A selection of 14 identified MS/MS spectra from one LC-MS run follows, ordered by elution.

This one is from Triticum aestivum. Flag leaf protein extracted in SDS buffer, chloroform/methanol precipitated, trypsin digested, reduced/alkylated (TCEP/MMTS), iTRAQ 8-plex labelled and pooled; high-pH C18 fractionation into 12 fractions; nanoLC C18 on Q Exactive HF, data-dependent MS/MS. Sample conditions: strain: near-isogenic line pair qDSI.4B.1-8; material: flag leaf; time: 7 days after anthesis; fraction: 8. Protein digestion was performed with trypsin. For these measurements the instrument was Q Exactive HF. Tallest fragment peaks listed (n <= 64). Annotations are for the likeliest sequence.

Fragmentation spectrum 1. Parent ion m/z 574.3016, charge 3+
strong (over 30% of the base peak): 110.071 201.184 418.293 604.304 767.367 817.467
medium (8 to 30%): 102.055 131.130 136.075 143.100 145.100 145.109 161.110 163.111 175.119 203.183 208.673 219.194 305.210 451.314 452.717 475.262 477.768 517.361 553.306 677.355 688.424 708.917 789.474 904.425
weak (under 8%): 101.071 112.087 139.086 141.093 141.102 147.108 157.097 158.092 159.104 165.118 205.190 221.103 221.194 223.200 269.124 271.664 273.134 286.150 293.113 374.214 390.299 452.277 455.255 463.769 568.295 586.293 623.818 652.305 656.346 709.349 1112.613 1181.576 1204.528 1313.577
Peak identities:
175.119 → y1 +R
374.214 → y3 +AQ
475.262 → y4 +T
604.304 → y5 +E
767.367 → y6 +Y
904.425 → y7 +H
452.717 → y7^2+
1204.528 → y10 +GNE
652.305 → y11^2+ +V
418.293 → b1 +(itraq8)-I
517.361 → b2 +V
688.424 → b4 +GN
817.467 → b5 +E
477.768 → b6^2+ +H
623.818 → b8^2+ +YE
158.092 → y1-17
286.150 → y2-17
586.293 → y5-18
390.299 → a1
789.474 → a5
568.295 → prec-18^3+
157.097 → VG internal
293.113 → YE internal
101.071 → Q immonium
102.055 → E immonium
110.071 → H immonium
112.087 → R-17 immonium
136.075 → Y immonium
305.210 → whole tag
Sequences that fit:
* (itraq8)-IVGNEHYETAQR - 0.99
Formula: C67[13C]7H117N22[15N]O24
Bond coverage: 9 of 11
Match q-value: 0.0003

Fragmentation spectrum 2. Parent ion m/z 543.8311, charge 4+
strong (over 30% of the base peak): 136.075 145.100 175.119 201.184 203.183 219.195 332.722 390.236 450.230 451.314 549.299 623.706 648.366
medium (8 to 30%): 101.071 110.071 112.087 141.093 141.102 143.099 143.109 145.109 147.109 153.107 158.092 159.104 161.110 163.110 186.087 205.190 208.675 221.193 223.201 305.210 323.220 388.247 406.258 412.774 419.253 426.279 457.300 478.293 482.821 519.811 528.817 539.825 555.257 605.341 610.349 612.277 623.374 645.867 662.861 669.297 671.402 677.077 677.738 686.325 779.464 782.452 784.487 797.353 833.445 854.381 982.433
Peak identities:
175.119 → y1 +R
332.722 → y3^2+ +K(itraq8)G
779.464 → y4 +D
390.236 → y4^2+
419.253 → b1 +(itraq8)-N
426.279 → b2^2+ +K(itraq8)
482.821 → b3^2+ +I
158.092 → y1-17
112.087 → R-17 immonium
305.210 → whole tag
Sequences that fit:
* (itraq8)-NK(itraq8)ITITNDK(itraq8)GR - 0.90
Formula: C73[13C]21H166N27[15N]3O27
Bond coverage: 6 of 10
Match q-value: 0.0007

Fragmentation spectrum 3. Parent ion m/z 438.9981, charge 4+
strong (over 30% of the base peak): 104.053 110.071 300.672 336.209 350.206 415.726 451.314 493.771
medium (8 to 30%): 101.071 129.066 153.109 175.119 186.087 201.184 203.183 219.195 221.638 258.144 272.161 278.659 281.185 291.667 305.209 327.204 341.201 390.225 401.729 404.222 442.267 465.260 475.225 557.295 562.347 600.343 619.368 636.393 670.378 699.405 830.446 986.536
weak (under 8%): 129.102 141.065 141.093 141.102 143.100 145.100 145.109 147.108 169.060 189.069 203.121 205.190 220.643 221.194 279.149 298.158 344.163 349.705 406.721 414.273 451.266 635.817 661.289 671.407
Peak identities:
451.314 → y1 +K(itraq8)
636.393 → y3 +GQ
442.267 → b1 +(itraq8)-H
221.638 → b1^2+
272.161 → b2^2+ +T
600.343 → b3 +G
300.672 → b3^2+
699.405 → b4 +V
350.206 → b4^2+
830.446 → b5 +M
415.726 → b5^2+
465.260 → b6^2+ +V
986.536 → b7 +G
493.771 → b7^2+
562.347 → y2-17
619.368 → y3-17
404.222 → y5-17^2+
291.667 → b3-18^2+
341.201 → b4-18^2+
406.721 → b5-18^2+
414.273 → a1
671.407 → a4
186.087 → GQ internal
189.069 → GM internal
258.144 → TGV internal
101.071 → Q immonium
104.053 → M immonium
110.071 → H immonium
305.209 → whole tag
Sequences that fit:
* (itraq8)-HTGVMVGMGQK(itraq8) - 0.99
Formula: C61[13C]14H129N21[15N]2O20S2
Bond coverage: 9 of 10
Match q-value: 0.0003

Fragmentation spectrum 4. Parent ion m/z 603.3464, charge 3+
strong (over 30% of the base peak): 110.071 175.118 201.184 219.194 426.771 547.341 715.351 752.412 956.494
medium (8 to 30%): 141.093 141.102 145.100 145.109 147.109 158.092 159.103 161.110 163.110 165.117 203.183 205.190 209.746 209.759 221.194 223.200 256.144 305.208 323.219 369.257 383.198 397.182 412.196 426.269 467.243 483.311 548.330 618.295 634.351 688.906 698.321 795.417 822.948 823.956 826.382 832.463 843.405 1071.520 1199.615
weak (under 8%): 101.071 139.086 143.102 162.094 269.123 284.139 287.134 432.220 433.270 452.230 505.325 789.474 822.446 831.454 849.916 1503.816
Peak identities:
175.118 → y1 +R
432.220 → y3 +QE
618.295 → y4 +W
715.351 → y5 +P
843.405 → y6 +Q
956.494 → y7 +I
1071.520 → y8 +D
369.257 → b1^2+ +(itraq8)-K(itraq8)
426.771 → b2^2+ +D
483.311 → b3^2+ +I
547.341 → b4^2+ +Q
688.906 → b6^2+ +PW
158.092 → y1-17
287.134 → y2-17
698.321 → y5-17
826.382 → y6-17
256.144 → PW-28 internal
284.139 → PW internal
412.196 → QPW internal
101.071 → Q immonium
Sequences that fit:
* (itraq8)-K(itraq8)DIQPWQER - 0.99
Formula: C67[13C]14H130N22[15N]2O22
Bond coverage: 7 of 8
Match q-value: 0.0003

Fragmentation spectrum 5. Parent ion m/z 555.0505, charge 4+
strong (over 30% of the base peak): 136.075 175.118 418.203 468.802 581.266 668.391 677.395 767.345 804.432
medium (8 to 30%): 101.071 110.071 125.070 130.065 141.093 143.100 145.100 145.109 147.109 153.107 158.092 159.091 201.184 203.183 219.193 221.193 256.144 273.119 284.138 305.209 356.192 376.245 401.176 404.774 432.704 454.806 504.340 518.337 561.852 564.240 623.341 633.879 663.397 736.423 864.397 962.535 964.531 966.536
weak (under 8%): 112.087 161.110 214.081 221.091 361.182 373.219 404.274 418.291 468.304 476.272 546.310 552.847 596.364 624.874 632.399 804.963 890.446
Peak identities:
175.118 → y1 +R
361.182 → y3 +AD
418.203 → y4 +G
581.266 → y5 +Y
767.345 → y6 +W
864.397 → y7 +P
432.704 → y7^2+
376.245 → b1 +(itraq8)-A
404.774 → b2^2+ +K(itraq8)
468.802 → b3^2+ +Q
518.337 → b4^2+ +V
561.852 → b5^2+ +S
633.879 → b7^2+ +SG
677.395 → b8^2+ +S
964.531 → b13^2+
158.092 → y1-17
273.119 → y2-17
401.176 → y4-17
564.240 → y5-17
552.847 → b5-18^2+
596.364 → b6-18^2+
624.874 → b7-18^2+
668.391 → b8-18^2+
221.091 → YG internal
256.144 → PW-28 internal
284.138 → PW internal
101.071 → Q immonium
112.087 → R-17 immonium
136.075 → Y immonium
159.091 → W immonium
Sequences that fit:
* (itraq8)-AK(itraq8)QVSSGSPWYGADR - 0.99
Formula: C84[13C]14H153N27[15N]2O29
Bond coverage: 13 of 14
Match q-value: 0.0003

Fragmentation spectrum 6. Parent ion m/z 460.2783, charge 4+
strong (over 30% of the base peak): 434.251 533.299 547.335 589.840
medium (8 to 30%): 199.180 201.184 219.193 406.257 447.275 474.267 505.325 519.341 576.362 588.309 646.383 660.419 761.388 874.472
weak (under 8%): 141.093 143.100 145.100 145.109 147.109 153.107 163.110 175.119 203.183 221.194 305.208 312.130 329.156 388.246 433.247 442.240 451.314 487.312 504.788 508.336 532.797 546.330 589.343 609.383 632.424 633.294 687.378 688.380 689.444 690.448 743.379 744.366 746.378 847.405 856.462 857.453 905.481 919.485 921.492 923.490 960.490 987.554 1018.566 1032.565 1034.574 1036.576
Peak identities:
451.314 → y1 +K(itraq8)
508.336 → y2 +G
609.383 → y3 +T
447.275 → y5^2+ +RQ
504.788 → y6^2+ +D
533.299 → y7^2+ +G
589.840 → y8^2+ +I
646.383 → y9^2+ +I
434.251 → b1 +(itraq8)-E
547.335 → b2 +L
660.419 → b3 +I
406.257 → a1
519.341 → a2
632.424 → a3
329.156 → GDR internal
442.240 → IGDR internal
305.208 → whole tag
Sequences that fit:
* (itraq8)-ELIIGDRQTGK(itraq8) - 0.99
Formula: C66[13C]14H140N22[15N]2O24
Bond coverage: 9 of 10
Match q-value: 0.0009

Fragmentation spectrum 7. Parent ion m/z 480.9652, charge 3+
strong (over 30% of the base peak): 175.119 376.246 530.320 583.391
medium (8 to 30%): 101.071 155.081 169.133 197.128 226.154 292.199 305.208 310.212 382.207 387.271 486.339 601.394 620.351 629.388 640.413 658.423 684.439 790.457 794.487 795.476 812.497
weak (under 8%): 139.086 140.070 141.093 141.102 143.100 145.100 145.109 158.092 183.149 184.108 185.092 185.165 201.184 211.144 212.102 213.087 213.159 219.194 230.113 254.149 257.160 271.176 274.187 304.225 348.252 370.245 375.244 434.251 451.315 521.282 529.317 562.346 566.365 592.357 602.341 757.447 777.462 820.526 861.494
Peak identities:
175.119 → y1 +R
274.187 → y2 +V
387.271 → y3 +I
486.339 → y4 +V
583.391 → y5 +P
292.199 → y5^2+
684.439 → y6 +T
812.497 → y7 +Q
376.246 → b1 +(itraq8)-A
530.320 → b3 +PG
629.388 → b4 +V
757.447 → b5 +Q
158.092 → y1-17
257.160 → y2-17
370.245 → y3-17
566.365 → y5-17
794.487 → y7-18
795.476 → y7-17
348.252 → a1
601.394 → a4
155.081 → PG internal
169.133 → PV-28 internal
185.165 → VI-28 internal
197.128 → PV internal
212.102 → QT-18 internal
213.159 → VI internal
230.113 → QT internal
254.149 → PGV internal
310.212 → PVI internal
382.207 → PGVQ internal
101.071 → Q immonium
Sequences that fit:
* (itraq8)-APGVQTPVIVR - 0.99
Formula: C58[13C]7H113N18[15N]O17
Bond coverage: 9 of 10
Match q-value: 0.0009

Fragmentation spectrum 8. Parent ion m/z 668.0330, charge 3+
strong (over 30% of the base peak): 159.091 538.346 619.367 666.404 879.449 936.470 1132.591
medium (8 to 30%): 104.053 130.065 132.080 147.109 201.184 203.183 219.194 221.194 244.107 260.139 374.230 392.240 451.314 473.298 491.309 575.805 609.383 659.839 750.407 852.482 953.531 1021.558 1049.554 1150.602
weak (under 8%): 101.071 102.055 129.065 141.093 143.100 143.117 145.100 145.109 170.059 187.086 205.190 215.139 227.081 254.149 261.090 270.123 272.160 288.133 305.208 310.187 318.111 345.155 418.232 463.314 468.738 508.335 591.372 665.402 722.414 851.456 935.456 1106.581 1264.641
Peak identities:
451.314 → y1 +K(itraq8)
538.346 → y2 +S
609.383 → y3 +A
666.404 → y4 +G
852.482 → y5 +W
953.531 → y6 +T
392.240 → b1 +(itraq8)-S
491.309 → b2 +V
619.367 → b3 +Q
750.407 → b4 +M
879.449 → b5 +E
936.470 → b6 +G
1049.554 → b7 +L
1150.602 → b8 +T
418.232 → y5-17^2+
473.298 → b2-18
1132.591 → b8-18
463.314 → a2
591.372 → a3
722.414 → a4
851.456 → a5
1021.558 → a7
129.065 → GA internal
215.139 → LT internal
244.107 → WG internal
254.149 → GLT-18 internal
260.139 → TW-28 internal
261.090 → ME internal
270.123 → TW-18 internal
272.160 → GLT internal
288.133 → TW internal
318.111 → MEG internal
345.155 → TWG internal
101.071 → Q immonium
102.055 → E immonium
104.053 → M immonium
159.091 → W immonium
305.208 → whole tag
Sequences that fit:
* (itraq8)-SVQMEGLTWGASK(itraq8) - 0.99
Formula: C74[13C]14H144N22[15N]2O26S
Bond coverage: 12 of 12
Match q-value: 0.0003

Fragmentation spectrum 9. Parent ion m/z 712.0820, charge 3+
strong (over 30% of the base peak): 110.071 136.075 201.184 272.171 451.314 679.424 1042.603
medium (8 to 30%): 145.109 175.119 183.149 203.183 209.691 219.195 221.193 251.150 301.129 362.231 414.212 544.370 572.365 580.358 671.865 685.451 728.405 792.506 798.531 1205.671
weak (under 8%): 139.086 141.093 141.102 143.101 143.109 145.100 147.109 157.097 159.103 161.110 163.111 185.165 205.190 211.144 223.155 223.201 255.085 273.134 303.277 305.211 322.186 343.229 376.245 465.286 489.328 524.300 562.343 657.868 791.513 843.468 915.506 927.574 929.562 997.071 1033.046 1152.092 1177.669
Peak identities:
451.314 → y1 +K(itraq8)
580.358 → y2 +E
679.424 → y3 +V
792.506 → y4 +L
929.562 → y5 +H
465.286 → y5^2+
362.231 → b1 +(itraq8)-G
572.365 → b3 +PI
685.451 → b4 +L
798.531 → b5 +L
927.574 → b6 +E
1042.603 → b7 +D
1205.671 → b8 +Y
671.865 → b9^2+ +H
728.405 → b10^2+ +L
562.343 → y2-18
544.370 → a3
1177.669 → a8
183.149 → PI-28 internal
211.144 → PI internal
223.155 → HL-28 internal
251.150 → HL internal
273.134 → YH-28 internal
301.129 → YH internal
414.212 → YHL internal
110.071 → H immonium
136.075 → Y immonium
305.211 → whole tag
Sequences that fit:
* (itraq8)-GPILLEDYHLVEK(itraq8) - 0.99
Formula: C85[13C]14H160N22[15N]2O27
Bond coverage: 11 of 12
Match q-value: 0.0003

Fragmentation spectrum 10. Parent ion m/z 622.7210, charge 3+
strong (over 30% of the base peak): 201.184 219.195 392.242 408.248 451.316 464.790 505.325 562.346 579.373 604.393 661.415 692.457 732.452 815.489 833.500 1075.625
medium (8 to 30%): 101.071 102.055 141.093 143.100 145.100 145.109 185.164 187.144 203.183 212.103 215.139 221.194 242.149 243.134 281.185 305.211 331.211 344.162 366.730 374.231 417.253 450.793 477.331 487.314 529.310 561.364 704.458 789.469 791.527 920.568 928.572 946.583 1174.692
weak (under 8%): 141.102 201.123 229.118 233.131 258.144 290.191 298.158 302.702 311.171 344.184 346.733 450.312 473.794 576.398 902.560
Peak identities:
451.316 → y1 +K(itraq8)
579.373 → y2 +Q
290.191 → y2^2+
692.457 → y3 +I
346.733 → y3^2+
791.527 → y4 +V
920.568 → y5 +E
392.242 → b1 +(itraq8)-S
505.325 → b2 +I
604.393 → b3 +V
661.415 → b4 +G
732.452 → b5 +A
833.500 → b6 +T
946.583 → b7 +L
1075.625 → b8 +E
1174.692 → b9 +V
561.364 → y2-18
562.346 → y2-17
902.560 → y5-18
487.314 → b2-18
815.489 → b6-18
928.572 → b7-18
477.331 → a2
576.398 → a3
704.458 → a5
187.144 → TL-28 internal
201.123 → EV-28 internal
215.139 → TL internal
229.118 → EV internal
242.149 → IQ internal
243.134 → LE internal
101.071 → Q immonium
102.055 → E immonium
305.211 → whole tag
Sequences that fit:
* (itraq8)-SIVGATLEVIQK(itraq8) - 0.99
Formula: C70[13C]14H148N20[15N]2O24
Bond coverage: 11 of 11
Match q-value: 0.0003

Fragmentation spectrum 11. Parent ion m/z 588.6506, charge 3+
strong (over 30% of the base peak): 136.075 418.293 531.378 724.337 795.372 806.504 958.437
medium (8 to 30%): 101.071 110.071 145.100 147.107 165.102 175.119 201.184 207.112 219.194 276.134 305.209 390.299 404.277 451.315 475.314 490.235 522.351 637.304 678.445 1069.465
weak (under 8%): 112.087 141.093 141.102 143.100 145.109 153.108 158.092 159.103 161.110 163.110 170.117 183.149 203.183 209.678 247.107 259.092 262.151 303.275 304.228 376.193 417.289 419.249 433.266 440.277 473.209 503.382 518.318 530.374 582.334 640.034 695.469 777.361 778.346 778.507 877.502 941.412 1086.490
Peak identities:
175.119 → y1 +R
262.151 → y2 +S
376.193 → y3 +N
490.235 → y4 +N
637.304 → y5 +F
724.337 → y6 +S
795.372 → y7 +A
958.437 → y8 +Y
1086.490 → y9 +Q
418.293 → b1 +(itraq8)-L
531.378 → b2 +I
678.445 → b3 +F
806.504 → b4 +Q
158.092 → y1-17
473.209 → y4-17
777.361 → y7-18
778.346 → y7-17
941.412 → y8-17
1069.465 → y9-17
390.299 → a1
503.382 → a2
778.507 → a4
276.134 → FQ internal
101.071 → Q immonium
112.087 → R-17 immonium
136.075 → Y immonium
305.209 → whole tag
Sequences that fit:
* (itraq8)-LIFQYASFNNSR - 0.99
Formula: C74[13C]7H122N21[15N]O22
Bond coverage: 11 of 11
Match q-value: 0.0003

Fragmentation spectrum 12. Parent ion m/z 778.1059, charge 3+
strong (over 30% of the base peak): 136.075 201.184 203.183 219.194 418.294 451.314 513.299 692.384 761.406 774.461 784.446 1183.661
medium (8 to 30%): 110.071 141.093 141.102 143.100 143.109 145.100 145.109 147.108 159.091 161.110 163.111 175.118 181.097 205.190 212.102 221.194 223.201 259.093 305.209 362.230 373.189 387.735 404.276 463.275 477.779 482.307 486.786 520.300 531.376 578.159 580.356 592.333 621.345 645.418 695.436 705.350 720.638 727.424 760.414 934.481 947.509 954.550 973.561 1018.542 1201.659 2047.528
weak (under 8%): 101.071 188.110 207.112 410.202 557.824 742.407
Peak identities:
451.314 → y1 +K(itraq8)
580.356 → y2 +E
727.424 → y3 +F
784.446 → y4 +G
947.509 → y5 +Y
1018.542 → y6 +A
418.294 → b1 +(itraq8)-I
531.376 → b2 +I
645.418 → b3 +N
774.461 → b4 +E
1201.659 → b9
954.550 → b6-18
1183.661 → b9-18
136.075 → Y immonium
305.209 → whole tag
Sequences that fit:
* (itraq8)-IINEPTAASLAYGFEK(itraq8) - 0.99
Formula: C93[13C]14H170N24[15N]2O31
Bond coverage: 11 of 15
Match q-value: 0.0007

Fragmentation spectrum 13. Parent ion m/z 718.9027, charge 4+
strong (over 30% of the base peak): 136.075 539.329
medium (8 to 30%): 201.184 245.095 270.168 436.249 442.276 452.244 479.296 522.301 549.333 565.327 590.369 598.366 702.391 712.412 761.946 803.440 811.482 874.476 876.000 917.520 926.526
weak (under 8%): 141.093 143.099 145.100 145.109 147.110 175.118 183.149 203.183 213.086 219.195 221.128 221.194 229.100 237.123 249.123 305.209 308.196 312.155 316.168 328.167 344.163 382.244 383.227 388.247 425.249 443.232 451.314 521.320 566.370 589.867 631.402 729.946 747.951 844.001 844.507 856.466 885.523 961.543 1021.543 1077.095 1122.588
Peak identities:
175.118 → y1 +R
442.276 → y4 +PLG
539.329 → y5 +P
270.168 → y5^2+
702.391 → y6 +Y
803.440 → y7 +T
874.476 → y8 +A
1021.543 → y9 +F
1122.588 → y10 +T
436.249 → b1 +(itraq8)-M
549.333 → b2 +I
590.369 → b5^2+ +PTK(itraq8)
712.412 → b7^2+ +PM(ox)
761.946 → b8^2+ +V
811.482 → b9^2+ +V
876.000 → b10^2+ +E
926.526 → b11^2+ +T
425.249 → y4-17
522.301 → y5-17
856.466 → y8-18
917.520 → b11-18^2+
1077.095 → b14-18^2+
221.128 → TF-28 internal
245.095 → PM(ox) internal
249.123 → TF internal
308.196 → PPL internal
344.163 → PM(ox)V internal
443.232 → PM(ox)VV internal
631.402 → PTK(itraq8) internal
136.075 → Y immonium
Sequences that fit:
* (itraq8)-MIPTK(itraq8)PM(ox)VVETFATYPPLGR - 0.90
* (itraq8)-M(ox)IPTK(itraq8)PMVVETFATYPPLGR - 0.10
Too few site-determining ions to place the modification firmly.
Formula: C118[13C]14H214N30[15N]2O34S2
Bond coverage: 14 of 19
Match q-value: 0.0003

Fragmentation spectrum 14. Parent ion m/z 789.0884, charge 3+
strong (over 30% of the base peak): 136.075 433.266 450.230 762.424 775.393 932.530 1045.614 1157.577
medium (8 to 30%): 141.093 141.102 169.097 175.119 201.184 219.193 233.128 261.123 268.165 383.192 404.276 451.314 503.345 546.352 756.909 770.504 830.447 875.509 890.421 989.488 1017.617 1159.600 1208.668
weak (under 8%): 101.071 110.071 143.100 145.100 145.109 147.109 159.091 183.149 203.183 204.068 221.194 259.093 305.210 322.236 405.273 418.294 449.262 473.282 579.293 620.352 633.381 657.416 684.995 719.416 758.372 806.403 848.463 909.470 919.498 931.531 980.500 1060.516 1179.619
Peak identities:
175.119 → y1 +R
450.230 → y4 +STS
775.393 → y7 +PLD
890.421 → y8 +D
989.488 → y9 +V
1060.516 → y10 +A
1157.577 → y11 +P
579.293 → y11^2+
433.266 → b1 +(itraq8)-Q
546.352 → b2 +I
633.381 → b3 +S
762.424 → b4 +E
875.509 → b5 +L
932.530 → b6 +G
1045.614 → b7 +I
1208.668 → b8 +Y
758.372 → y7-17
405.273 → a1
1017.617 → a7
141.102 → PA-28 internal
169.097 → PA internal
233.128 → YP-28 internal
261.123 → YP internal
268.165 → PAV internal
383.192 → PAVD internal
101.071 → Q immonium
136.075 → Y immonium
305.210 → whole tag
Sequences that fit:
* (itraq8)-QISELGIYPAVDPLDSTSR - 0.99
Formula: C97[13C]7H169N26[15N]O35
Bond coverage: 14 of 18
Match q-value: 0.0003